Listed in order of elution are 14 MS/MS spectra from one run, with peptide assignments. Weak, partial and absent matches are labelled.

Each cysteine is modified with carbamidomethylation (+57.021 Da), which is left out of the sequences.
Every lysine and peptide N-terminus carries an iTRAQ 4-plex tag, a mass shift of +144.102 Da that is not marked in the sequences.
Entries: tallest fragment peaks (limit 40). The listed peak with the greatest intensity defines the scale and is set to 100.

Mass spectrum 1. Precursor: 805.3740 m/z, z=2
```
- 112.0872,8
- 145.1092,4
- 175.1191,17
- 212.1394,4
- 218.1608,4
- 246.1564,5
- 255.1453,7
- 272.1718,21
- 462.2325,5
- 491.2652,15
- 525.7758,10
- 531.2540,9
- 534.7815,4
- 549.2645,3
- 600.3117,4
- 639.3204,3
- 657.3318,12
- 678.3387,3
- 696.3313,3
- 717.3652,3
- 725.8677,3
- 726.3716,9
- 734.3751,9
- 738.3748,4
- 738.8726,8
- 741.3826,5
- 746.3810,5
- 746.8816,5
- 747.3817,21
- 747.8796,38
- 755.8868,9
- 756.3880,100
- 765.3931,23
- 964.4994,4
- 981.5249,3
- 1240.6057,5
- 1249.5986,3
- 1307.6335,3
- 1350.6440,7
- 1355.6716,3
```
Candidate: TSES(ph)PARGPSGSPR (prob. 0.99)
Identified fragments: 112.0872 Imm-R-NH3 | 145.1092 cleaved tag | 175.1191 y1 | 218.1608 a1 | 246.1564 b1 | 255.1453 y2-NH3 | 272.1718 y2 | 462.2325 b3 | 491.2652 y10(2+) | 525.7758 y11-H3PO4(2+) | 531.2540 b4-H3PO4 | 600.3117 y6 | 639.3204 y7-H2O | 657.3318 y7 | 756.3880 precursor-H3PO4(2+) | 964.4994 y10-NH3 | 981.5249 y10 | 1240.6057 b12-H3PO4

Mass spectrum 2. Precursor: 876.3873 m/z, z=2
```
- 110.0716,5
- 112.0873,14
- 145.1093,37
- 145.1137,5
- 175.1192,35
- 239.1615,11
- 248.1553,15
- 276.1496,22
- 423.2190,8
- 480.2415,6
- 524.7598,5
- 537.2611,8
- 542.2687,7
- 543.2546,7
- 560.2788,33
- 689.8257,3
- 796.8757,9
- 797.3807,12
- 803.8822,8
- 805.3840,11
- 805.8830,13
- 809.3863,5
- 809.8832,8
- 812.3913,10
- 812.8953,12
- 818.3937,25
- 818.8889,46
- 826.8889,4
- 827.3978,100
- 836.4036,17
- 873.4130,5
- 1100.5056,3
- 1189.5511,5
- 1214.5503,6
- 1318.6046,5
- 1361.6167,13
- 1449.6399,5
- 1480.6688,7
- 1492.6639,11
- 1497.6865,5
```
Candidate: MFGGS(ph)GTSSRPSSNR (prob. 0.95)
Identified fragments: 112.0873 Imm-R-NH3 | 145.1093 cleaved tag | 175.1192 y1 | 248.1553 a1 | 276.1496 b1 | 423.2190 b2 | 480.2415 b3 | 524.7598 y10(2+) | 537.2611 b4 | 542.2687 y5-H2O | 543.2546 y5-NH3 | 560.2788 y5 | 689.8257 y14-H3PO4(2+) | 827.3978 precursor-H3PO4(2+) | 873.4130 y8-NH3

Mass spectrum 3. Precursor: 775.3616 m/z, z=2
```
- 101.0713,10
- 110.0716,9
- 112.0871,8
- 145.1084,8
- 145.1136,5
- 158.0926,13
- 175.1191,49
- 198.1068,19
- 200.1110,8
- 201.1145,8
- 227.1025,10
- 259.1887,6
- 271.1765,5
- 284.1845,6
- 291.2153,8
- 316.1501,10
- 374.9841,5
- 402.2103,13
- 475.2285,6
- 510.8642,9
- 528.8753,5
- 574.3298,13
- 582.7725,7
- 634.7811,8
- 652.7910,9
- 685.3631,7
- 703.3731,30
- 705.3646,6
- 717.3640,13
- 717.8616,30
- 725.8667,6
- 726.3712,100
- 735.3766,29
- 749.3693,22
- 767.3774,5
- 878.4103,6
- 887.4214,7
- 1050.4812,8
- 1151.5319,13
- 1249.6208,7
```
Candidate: RTYS(ph)DEASQLR (prob. 0.98)
Identified fragments: 101.0713 Imm-Q | 112.0871 Imm-R-NH3 | 145.1084 cleaved tag | 158.0926 y1-NH3 | 175.1191 y1 | 271.1765 y2-NH3 | 475.2285 b7-H3PO4(2+) | 574.3298 y5 | 582.7725 b9-H3PO4(2+) | 685.3631 y6-H2O | 703.3731 y6 | 726.3712 precursor-H3PO4(2+) | 749.3693 b5-H3PO4 | 878.4103 b6-H3PO4 | 887.4214 y8-H3PO4 | 1050.4812 y9-H3PO4 | 1151.5319 y10-H3PO4

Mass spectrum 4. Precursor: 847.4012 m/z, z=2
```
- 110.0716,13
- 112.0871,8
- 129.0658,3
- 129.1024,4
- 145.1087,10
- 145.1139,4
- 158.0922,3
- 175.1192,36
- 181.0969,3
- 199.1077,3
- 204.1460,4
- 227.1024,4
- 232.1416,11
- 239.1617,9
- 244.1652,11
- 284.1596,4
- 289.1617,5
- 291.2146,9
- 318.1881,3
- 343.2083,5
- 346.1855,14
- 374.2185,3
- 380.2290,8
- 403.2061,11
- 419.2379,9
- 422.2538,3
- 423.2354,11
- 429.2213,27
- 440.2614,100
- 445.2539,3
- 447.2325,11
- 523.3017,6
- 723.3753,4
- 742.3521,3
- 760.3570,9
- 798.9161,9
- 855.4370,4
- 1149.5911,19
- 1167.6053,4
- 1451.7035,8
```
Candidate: SNTPESIAET(ph)PPAR (prob. 0.99)
Identified fragments: 112.0871 Imm-R-NH3 | 145.1087 cleaved tag | 158.0922 y1-NH3 | 175.1192 y1 | 181.0969 internal TP-H2O | 199.1077 internal TP | 204.1460 a1 | 227.1024 internal PE | 232.1416 b1 | 318.1881 a2 | 343.2083 y3 | 346.1855 b2 | 419.2379 a3 | 422.2538 y4-H2O | 423.2354 y4-NH3 | 429.2213 b3-H2O | 440.2614 y4 | 447.2325 b3 | 523.3017 y5-H3PO4 | 723.3753 y7-H3PO4 | 742.3521 b6-H2O | 760.3570 b6 | 855.4370 b7-H2O | 1149.5911 y11-H3PO4

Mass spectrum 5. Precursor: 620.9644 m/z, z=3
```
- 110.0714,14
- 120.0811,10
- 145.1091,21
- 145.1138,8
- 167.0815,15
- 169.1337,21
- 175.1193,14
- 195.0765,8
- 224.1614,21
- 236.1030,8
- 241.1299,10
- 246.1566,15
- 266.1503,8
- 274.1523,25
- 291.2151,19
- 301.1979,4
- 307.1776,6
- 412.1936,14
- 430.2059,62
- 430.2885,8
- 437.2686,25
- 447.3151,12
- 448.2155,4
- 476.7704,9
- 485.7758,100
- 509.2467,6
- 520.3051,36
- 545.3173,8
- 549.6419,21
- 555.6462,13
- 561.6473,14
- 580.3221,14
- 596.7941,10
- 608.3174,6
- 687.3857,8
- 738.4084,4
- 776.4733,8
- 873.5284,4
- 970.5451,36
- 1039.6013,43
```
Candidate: ESS(ph)PVPS(ph)PTLDRK (prob. 0.80) or ES(ph)SPVPS(ph)PTLDRK (prob. 0.20)
Identified fragments, taking the likeliest candidate: 145.1091 cleaved tag | 224.1614 y2(2+) | 246.1566 a1 | 274.1523 b1 | 291.2151 y1 | 430.2059 b3-H3PO4 | 430.2885 y2-NH3 | 437.2686 y6(2+) | 447.3151 y2 | 520.3051 y8-H3PO4(2+) | 545.3173 y3-NH3 | 776.4733 y5 | 873.5284 y6 | 1039.6013 y8-H3PO4

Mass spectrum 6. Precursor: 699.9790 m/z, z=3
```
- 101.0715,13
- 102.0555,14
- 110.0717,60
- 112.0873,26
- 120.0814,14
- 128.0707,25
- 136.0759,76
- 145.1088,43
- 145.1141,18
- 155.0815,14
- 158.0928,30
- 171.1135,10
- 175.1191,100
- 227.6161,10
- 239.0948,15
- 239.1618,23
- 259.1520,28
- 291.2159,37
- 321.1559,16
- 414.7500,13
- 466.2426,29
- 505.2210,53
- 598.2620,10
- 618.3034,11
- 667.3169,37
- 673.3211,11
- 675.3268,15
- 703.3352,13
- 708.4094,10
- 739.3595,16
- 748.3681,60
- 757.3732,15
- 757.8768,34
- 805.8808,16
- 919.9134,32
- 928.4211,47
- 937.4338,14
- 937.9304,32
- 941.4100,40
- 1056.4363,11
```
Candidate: NMDLGLRDGGS(ph)YEQYR (prob. 0.99)
Identified fragments: 101.0715 Imm-Q | 102.0555 Imm-E | 112.0873 Imm-R-NH3 | 136.0759 Imm-Y | 145.1088 cleaved tag | 158.0928 y1-NH3 | 171.1135 internal LG | 175.1191 y1 | 259.1520 b1 | 321.1559 y2-NH3 | 466.2426 y3 | 505.2210 b3 | 618.3034 b4 | 667.3169 precursor-H3PO4(3+) | 675.3268 b5 | 703.3352 b12-H3PO4(2+) | 748.3681 y13-H3PO4(2+) | 805.8808 y14-H3PO4(2+) | 941.4100 y8-H3PO4 | 1056.4363 y9-H3PO4

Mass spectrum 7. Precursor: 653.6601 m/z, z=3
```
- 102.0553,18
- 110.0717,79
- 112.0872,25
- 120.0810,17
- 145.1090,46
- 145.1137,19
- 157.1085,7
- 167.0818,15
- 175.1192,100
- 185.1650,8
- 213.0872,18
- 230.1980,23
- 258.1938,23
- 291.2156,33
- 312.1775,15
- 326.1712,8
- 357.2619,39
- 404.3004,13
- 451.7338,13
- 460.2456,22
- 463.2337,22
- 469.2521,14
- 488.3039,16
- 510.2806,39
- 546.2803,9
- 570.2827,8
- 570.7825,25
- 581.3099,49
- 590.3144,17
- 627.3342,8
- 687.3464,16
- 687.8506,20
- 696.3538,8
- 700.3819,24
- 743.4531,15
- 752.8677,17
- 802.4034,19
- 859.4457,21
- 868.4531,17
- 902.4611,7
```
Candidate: IVMPDLEPSRS(ph)PTHR (prob. 0.90) or IVMPDLEPS(ph)RSPTHR (prob. 0.10)
Identified fragments, taking the likeliest candidate: 102.0553 Imm-E | 110.0717 Imm-H | 112.0872 Imm-R-NH3 | 145.1090 cleaved tag | 157.1085 y1-H2O | 175.1192 y1 | 213.0872 internal PD | 230.1980 a1 | 258.1938 b1 | 312.1775 y2 | 326.1712 internal PDL | 357.2619 b2 | 460.2456 y8-H3PO4(2+) | 488.3039 b3 | 510.2806 y4 | 581.3099 y10-H3PO4(2+) | 687.3464 y12-H3PO4(2+) | 687.8506 y12-H3PO4(2+) isotope | 700.3819 b5 | 752.8677 y13-H3PO4(2+) | 802.4034 y14-H3PO4(2+)

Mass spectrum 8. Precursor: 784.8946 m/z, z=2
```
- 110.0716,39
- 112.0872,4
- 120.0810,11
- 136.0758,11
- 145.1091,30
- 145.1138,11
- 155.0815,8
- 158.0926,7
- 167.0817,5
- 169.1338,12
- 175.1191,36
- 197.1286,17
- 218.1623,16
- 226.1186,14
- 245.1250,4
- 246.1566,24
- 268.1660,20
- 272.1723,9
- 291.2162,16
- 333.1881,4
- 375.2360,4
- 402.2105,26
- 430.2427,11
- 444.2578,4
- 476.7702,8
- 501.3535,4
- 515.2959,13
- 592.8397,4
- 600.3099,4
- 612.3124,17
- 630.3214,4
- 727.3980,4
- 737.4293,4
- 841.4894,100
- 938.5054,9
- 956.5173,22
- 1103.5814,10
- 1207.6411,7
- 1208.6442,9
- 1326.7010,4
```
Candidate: TSS(ph)LDGPAAAVLSR (prob. 0.99)
Identified fragments: 112.0872 Imm-R-NH3 | 145.1091 cleaved tag | 155.0815 internal GP | 158.0926 y1-NH3 | 175.1191 y1 | 218.1623 a1 | 226.1186 internal GPA | 245.1250 y2-NH3 | 246.1566 b1 | 333.1881 b2 | 375.2360 y3 | 402.2105 b3-H3PO4 | 515.2959 b4-H3PO4 | 630.3214 b5-H3PO4 | 841.4894 y9 | 938.5054 y10-H2O | 956.5173 y10

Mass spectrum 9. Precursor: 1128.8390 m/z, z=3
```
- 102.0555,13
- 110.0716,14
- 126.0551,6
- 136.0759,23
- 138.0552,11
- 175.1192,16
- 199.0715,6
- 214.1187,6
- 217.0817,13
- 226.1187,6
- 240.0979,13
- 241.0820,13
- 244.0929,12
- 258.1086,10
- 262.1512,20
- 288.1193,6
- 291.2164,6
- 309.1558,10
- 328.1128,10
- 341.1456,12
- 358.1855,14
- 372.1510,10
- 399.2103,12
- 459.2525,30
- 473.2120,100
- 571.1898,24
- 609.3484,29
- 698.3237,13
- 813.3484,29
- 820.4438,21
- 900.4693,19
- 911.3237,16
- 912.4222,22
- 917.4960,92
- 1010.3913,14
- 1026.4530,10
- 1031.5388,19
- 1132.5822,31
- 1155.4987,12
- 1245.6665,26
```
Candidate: SGS(ph)DPQDVNEQEESEANVITNPPNPLHSR (prob. 0.70) or S(ph)GSDPQDVNEQEESEANVITNPPNPLHSR (prob. 0.25)
Identified fragments, taking the likeliest candidate: 102.0555 Imm-E | 110.0716 Imm-H | 175.1192 y1 | 199.0715 internal ES-H2O | 214.1187 internal VN | 217.0817 internal ES | 226.1187 internal PQ | 240.0979 internal EQ-H2O | 244.0929 internal QD | 258.1086 internal EQ | 262.1512 y2 | 288.1193 internal SEA | 309.1558 internal NPP | 341.1456 internal DPQ | 358.1855 b3-H3PO4 | 372.1510 internal NEQ | 399.2103 y3 | 459.2525 y8(2+) | 473.2120 b4-H3PO4 | 571.1898 b4 | 609.3484 y5 | 698.3237 b6-H3PO4 | 813.3484 b7-H3PO4 | 820.4438 y7 | 900.4693 y8-NH3 | 911.3237 b7 | 912.4222 b8-H3PO4 | 917.4960 y8 | 1010.3913 b8 | 1026.4530 b9-H3PO4 | 1031.5388 y9 | 1132.5822 y10 | 1155.4987 b10-H3PO4 | 1245.6665 y11

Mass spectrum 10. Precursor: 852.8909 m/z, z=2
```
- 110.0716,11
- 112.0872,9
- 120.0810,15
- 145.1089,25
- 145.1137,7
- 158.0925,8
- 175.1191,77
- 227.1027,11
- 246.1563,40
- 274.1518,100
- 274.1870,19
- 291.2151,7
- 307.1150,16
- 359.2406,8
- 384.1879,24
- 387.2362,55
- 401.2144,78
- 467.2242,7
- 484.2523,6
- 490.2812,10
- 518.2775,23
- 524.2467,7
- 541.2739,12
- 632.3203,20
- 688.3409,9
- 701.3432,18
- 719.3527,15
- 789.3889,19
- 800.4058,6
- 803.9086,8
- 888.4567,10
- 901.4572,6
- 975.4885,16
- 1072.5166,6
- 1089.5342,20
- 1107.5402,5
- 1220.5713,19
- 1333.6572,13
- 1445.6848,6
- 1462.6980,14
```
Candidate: EIMNSVTFGT(ph)PER (prob. 0.99)
Identified fragments: 112.0872 Imm-R-NH3 | 120.0810 Imm-F | 145.1089 cleaved tag | 158.0925 y1-NH3 | 175.1191 y1 | 227.1027 internal PE | 246.1563 a1 | 274.1518 b1 | 359.2406 a2 | 384.1879 y3-NH3 | 387.2362 b2 | 401.2144 y3 | 484.2523 y4-H3PO4 | 490.2812 a3 | 518.2775 b3 | 541.2739 y5-H3PO4 | 632.3203 b4 | 688.3409 y6-H3PO4 | 701.3432 b5-H2O | 719.3527 b5 | 789.3889 y7-H3PO4 | 800.4058 b6-H2O | 803.9086 precursor-H3PO4(2+) | 888.4567 y8-H3PO4 | 901.4572 b7-H2O | 975.4885 y9-H3PO4 | 1089.5342 y10-H3PO4 | 1220.5713 y11-H3PO4 | 1333.6572 y12-H3PO4

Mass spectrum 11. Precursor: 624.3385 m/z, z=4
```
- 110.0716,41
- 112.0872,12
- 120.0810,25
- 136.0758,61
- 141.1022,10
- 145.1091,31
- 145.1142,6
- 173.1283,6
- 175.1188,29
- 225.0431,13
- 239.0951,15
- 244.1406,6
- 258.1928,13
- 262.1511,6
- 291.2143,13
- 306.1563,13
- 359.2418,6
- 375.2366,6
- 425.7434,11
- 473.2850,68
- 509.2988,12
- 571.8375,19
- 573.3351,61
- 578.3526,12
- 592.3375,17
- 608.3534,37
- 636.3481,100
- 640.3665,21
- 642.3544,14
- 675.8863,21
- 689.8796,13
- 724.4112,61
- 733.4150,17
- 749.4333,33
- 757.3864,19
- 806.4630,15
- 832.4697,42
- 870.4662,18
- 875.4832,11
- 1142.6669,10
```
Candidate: ITNYLTVPAHKLDS(ph)PTLSR (prob. 0.99)
Identified fragments: 110.0716 Imm-H | 112.0872 Imm-R-NH3 | 136.0758 Imm-Y | 145.1091 cleaved tag | 175.1188 y1 | 244.1406 y2-H2O | 258.1928 b1 | 262.1511 y2 | 306.1563 internal PAH | 359.2418 b2 | 375.2366 y3 | 473.2850 b3 | 571.8375 y9-H3PO4(2+) | 573.3351 y5 | 578.3526 internal PAHK | 608.3534 a4 | 636.3481 b4 | 640.3665 y10-H3PO4(2+) | 642.3544 y6-H3PO4 | 675.8863 y11-H3PO4(2+) | 724.4112 y12-H3PO4(2+) | 749.4333 b5 | 757.3864 y7-H3PO4 | 806.4630 internal PAHKLD | 832.4697 b6-H2O | 870.4662 y8-H3PO4 | 1142.6669 y9-H3PO4

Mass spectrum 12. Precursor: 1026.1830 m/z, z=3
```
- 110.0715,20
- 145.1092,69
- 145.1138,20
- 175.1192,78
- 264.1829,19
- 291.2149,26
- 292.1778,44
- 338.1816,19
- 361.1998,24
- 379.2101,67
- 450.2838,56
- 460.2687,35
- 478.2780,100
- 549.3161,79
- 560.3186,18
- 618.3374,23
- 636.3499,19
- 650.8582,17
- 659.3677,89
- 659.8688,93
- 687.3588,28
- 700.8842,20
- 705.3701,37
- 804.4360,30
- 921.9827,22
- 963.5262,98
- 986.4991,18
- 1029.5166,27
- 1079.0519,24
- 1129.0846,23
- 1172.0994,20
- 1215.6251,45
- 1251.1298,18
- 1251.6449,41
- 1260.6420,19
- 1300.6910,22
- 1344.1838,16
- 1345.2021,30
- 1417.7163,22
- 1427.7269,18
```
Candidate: FSVASSVVSENAAGQT(ph)PTRPISTNLYR (prob. 0.80) or FSVASSVVS(ph)ENAAGQTPTRPISTNLYR (prob. 0.10) or FSVASS(ph)VVSENAAGQTPTRPISTNLYR (prob. 0.05)
Identified fragments, taking the likeliest candidate: 145.1092 cleaved tag | 175.1192 y1 | 264.1829 a1 | 292.1778 b1 | 338.1816 y2 | 361.1998 b2-H2O | 379.2101 b2 | 450.2838 a3 | 460.2687 b3-H2O | 478.2780 b3 | 549.3161 b4 | 560.3186 y9(2+) | 618.3374 b5-H2O | 636.3499 b5 | 650.8582 y11-NH3(2+) | 659.3677 y11(2+) | 659.8688 y11(2+) isotope | 700.8842 y12-H3PO4(2+) | 705.3701 b6-H2O | 804.4360 b7-H2O | 963.5262 y8 | 1029.5166 y19-H3PO4(2+) | 1079.0519 y20-H3PO4(2+) | 1172.0994 y22-H3PO4(2+) | 1215.6251 y23-H3PO4(2+) | 1251.6449 b11 | 1300.6910 y11-NH3 | 1344.1838 y26-H3PO4(2+)

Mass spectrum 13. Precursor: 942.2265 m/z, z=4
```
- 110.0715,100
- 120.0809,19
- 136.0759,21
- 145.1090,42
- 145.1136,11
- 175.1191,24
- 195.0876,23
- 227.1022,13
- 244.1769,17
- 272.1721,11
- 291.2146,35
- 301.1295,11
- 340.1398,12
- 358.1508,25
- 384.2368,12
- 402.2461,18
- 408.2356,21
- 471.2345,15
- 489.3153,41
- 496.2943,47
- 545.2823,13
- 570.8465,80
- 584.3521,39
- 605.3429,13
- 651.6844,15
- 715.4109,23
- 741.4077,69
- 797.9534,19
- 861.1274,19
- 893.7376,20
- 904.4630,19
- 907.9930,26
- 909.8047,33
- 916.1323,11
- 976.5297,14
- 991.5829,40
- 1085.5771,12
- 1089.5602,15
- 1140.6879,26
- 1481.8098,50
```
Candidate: VASLS(ph)PART(ph)PPASLYHGYLPENGVLRPEPTK (prob. 0.85) or something unlisted (prob. 0.15)
Identified fragments: 110.0715 Imm-H | 136.0759 Imm-Y | 145.1090 cleaved tag | 195.0876 internal HG | 227.1022 internal PE | 244.1769 b1 | 291.2146 y1 | 301.1295 internal YH | 358.1508 internal YHG | 384.2368 b3-H2O | 402.2461 b3 | 471.2345 internal LYHG | 489.3153 y3 | 545.2823 b9-H3PO4(2+) | 570.8465 y9(2+) | 584.3521 b5-H3PO4 | 715.4109 y5 | 1089.5602 b9-H3PO4 | 1140.6879 y9

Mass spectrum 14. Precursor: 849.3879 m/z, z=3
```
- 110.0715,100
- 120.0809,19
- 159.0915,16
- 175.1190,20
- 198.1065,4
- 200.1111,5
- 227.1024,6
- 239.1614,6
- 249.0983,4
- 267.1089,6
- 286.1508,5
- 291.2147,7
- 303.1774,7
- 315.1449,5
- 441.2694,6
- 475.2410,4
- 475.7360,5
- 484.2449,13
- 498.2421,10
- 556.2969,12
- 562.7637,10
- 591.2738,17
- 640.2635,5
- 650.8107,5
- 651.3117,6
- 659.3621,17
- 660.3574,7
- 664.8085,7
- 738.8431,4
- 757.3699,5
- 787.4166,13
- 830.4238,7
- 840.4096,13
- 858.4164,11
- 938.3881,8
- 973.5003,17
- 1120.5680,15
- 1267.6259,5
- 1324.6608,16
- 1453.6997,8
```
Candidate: RAS(ph)DSNTHEGFFWQGLWQR (prob. 0.85) or RASDS(ph)NTHEGFFWQGLWQR (prob. 0.10)
Identified fragments, taking the likeliest candidate: 110.0715 Imm-H | 120.0809 Imm-F | 159.0915 Imm-W | 175.1190 y1 | 249.0983 internal HE-H2O | 267.1089 internal HE | 286.1508 y2-NH3 | 303.1774 y2 | 315.1449 internal WQ | 441.2694 b3-H3PO4 | 498.2421 b8-H3PO4(2+) | 556.2969 b4-H3PO4 | 562.7637 b9-H3PO4(2+) | 591.2738 b10-H3PO4(2+) | 640.2635 b10(2+) | 659.3621 y5 | 664.8085 b11-H3PO4(2+) | 757.3699 b6-H3PO4 | 787.4166 y6 | 858.4164 b7-H3PO4 | 938.3881 b7-H2O | 973.5003 y7 | 1120.5680 y8 | 1267.6259 y9 | 1324.6608 y10 | 1453.6997 y11

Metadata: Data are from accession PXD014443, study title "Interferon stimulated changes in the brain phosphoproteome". Organism: Mus musculus. The sample: material: primary astrocytes; extract: singly phosphorylated peptides; fraction: 2. Enzymatic digestion was performed using trypsin. The measurements were made on Q Exactive.